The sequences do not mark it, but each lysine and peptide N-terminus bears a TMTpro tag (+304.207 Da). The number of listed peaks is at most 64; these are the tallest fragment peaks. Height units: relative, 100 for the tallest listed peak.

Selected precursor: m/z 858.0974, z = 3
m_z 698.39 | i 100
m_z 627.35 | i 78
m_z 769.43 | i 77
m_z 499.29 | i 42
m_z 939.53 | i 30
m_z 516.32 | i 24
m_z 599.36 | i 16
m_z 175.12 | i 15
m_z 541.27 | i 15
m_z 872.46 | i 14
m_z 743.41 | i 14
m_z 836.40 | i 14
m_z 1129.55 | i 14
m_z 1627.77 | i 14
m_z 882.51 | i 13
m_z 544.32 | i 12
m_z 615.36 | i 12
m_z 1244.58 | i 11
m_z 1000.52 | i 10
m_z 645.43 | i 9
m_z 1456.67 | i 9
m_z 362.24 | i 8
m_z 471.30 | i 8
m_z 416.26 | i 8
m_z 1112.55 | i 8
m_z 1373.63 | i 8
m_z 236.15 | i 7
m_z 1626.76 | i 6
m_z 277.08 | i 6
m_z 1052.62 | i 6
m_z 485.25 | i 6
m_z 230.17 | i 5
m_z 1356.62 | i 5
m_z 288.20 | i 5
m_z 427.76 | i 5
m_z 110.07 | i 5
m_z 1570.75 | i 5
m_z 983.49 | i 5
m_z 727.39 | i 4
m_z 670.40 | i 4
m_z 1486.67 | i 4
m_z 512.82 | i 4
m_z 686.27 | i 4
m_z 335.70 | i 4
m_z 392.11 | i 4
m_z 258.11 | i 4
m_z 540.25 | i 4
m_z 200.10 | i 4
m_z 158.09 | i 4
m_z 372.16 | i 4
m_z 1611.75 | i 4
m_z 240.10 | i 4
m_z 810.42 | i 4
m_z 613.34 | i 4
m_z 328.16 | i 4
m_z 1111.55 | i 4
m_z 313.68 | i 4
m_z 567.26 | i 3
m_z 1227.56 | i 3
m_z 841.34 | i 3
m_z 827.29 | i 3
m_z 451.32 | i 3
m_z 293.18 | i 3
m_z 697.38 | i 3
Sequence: GHQAALGLM[Oxidation]EDEQEQAQQLR 0.99
Modifications: oxidation on M9
Molecular formula: C100[13C]7H175N31[15N]2O38S
Matched intensity: 75%
Bonds covered: 19 of 19
From protein: Secernin-2 (Scrn2, Q8VCA8)
Residues: 361-380
Organism: Mus musculus
Precursor neutral mass: 2571.270 Da
Residues the ladder does not order: none
Assignments:
110.07 immonium H
158.09 y1-NH3
175.12 y1
200.10 int. QA
240.10 int. EQ-H2O
258.11 int. EQ
277.08 int. M[Oxidation]E
288.20 y2
328.16 int. QAQ
362.24 b1
392.11 int. M[Oxidation]ED
416.26 y3
471.30 a2
499.29 b2
544.32 y4
599.36 a3
615.36 y5
627.35 b3
670.40 a4
698.39 b4
743.41 y6
769.43 b5
872.46 y7
882.51 b6
939.53 b7
983.49 y8-NH3
1000.52 y8
1052.62 b8
1111.55 y9-H2O
1129.55 y9
1227.56 y10-NH3
1244.58 y10
1373.63 y11
1456.67 y12-CH4SO

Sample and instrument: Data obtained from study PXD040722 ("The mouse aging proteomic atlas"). Origin (species): Mus musculus. Experimental condition: strain: C57BL/6J; genotype: wild type; mixed in run: ages 6, 15, 24 and 30 months. Cleaved with trypsin. Source instrument: Orbitrap Fusion Lumos.